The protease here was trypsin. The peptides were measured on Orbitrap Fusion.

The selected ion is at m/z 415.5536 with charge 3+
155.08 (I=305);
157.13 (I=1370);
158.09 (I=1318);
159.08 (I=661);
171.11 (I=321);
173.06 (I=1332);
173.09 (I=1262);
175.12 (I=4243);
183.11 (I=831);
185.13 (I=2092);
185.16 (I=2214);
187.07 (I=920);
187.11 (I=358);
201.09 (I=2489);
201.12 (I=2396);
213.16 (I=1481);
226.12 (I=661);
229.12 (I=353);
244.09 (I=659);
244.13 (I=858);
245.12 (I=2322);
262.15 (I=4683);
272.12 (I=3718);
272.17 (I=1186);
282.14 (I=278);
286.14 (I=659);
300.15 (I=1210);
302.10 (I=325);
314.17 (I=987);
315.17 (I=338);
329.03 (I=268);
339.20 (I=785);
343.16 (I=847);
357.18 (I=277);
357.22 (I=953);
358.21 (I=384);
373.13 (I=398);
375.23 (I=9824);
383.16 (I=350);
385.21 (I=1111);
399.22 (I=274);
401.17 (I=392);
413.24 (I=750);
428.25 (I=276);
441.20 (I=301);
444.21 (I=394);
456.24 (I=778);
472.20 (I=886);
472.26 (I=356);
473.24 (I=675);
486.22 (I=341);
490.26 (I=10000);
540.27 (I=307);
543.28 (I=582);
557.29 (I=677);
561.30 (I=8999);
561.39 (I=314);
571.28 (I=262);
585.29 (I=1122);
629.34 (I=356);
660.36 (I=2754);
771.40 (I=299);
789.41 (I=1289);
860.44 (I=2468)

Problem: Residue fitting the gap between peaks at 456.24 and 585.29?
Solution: Measured gap 129.05 versus residue mass 129.04: a match to glutamate (E).

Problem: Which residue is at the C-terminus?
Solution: Arginine, symbol R.

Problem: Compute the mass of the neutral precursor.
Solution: The expression (m/z − 1.00728) × 3 evaluates to 1243.639 Da.

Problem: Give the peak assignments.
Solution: y1 +R = 175.12, y2 +S = 262.15, y3 +L = 375.23, y4 +D = 490.26, y5 +A = 561.30, y6 +V = 660.36, y7 +E = 789.41, y8 +A = 860.44, b2 +GD = 173.06, b3 +V = 272.12, b4 +I = 385.21, b5 +A = 456.24, b6 +E = 585.29, y1-NH3 = 158.09, y2-NH3 = 245.12, y3-H2O = 357.22, y3-NH3 = 358.21, y4-NH3 = 473.24, y5-H2O = 543.28, y7-H2O = 771.40, a3 = 244.13, a5 = 428.25, a6 = 557.29, int(IA-CO) = 157.13, int(AD-CO) = 159.08, int(VA) = 171.11, int(AE-CO) = 173.09, int(LS-H2O) = 183.11, int(IA) = 185.13, int(VI-CO) = 185.16, int(AD) = 187.07, int(AE) = 201.09, int(LS) = 201.12, int(VI) = 213.16, int(EV) = 229.12, int(AEV-H2O) = 282.14, int(VAD) = 286.14, int(AEV) = 300.15, int(IAE) = 314.17, int(DVIA) = 399.22, int(VIAE) = 413.24

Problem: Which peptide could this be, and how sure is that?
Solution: GDVIAEVADLSR
P(correct): 0.99

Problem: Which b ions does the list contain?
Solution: b2, b3, b4, b5 and b6.

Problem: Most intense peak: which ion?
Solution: The signal at m/z 490.26 is annotated y4: the last 4 residues (DLSR), charge 1+.

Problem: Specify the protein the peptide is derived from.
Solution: Succinate-semialdehyde dehydrogenase (gabD-2, Q5LN84, Ruegeria pomeroyi), residues 56 to 67.